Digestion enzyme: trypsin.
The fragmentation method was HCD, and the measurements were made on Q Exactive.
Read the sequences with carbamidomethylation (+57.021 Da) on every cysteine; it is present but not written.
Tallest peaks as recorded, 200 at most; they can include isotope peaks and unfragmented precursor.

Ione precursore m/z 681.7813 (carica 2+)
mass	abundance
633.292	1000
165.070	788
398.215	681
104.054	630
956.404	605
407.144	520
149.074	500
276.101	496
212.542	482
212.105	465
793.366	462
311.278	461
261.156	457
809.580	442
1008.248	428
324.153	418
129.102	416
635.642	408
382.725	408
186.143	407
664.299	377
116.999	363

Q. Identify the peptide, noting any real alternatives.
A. {"M[Oxidation]QMYEHEHNK": "high, 99%"}

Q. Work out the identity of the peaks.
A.
y2: 261.156
y3: 398.215
y6: 793.366
y7: 956.404
b2: 276.101
b3: 407.144
y1-H2O: 129.102
y5-NH3^2: 324.153
b2-CH4SO: 212.105
immonium M: 104.054